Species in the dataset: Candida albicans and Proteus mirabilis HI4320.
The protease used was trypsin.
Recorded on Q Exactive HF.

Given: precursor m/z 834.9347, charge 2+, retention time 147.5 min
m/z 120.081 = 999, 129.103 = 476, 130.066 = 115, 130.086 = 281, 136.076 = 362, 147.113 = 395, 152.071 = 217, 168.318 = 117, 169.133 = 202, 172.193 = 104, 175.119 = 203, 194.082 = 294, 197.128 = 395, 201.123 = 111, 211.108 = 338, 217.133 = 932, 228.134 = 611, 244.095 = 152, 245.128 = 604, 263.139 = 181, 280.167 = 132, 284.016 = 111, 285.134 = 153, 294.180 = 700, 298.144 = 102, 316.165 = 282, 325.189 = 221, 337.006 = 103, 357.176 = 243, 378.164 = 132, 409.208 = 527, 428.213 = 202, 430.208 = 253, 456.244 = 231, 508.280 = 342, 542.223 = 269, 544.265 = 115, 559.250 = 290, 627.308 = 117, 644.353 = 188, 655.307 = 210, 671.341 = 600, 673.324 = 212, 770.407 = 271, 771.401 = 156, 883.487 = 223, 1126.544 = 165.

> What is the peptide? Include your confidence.
* VQPFANELVYVDFK (confident)

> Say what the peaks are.
120.08 imm. F
129.10 y1-H2O
130.09 y1-NH3
136.08 imm. Y
147.11 y1
211.11 b2-NH3
217.13 int(PF-CO)
228.13 b2
244.10 int(NE)
245.13 int(PF)
263.14 int(VY)
294.18 y2
316.17 int(PFA)
325.19 b3
357.18 int(NEL)
378.16 int(YVD)
409.21 y3
428.21 int(ANEL)
430.21 int(PFAN)
456.24 int(NELV)
508.28 y4
559.25 int(PFANE)
671.34 y5
770.41 y6
883.49 y7

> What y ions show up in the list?
y1, y2, y3, y4, y5, y6 and y7.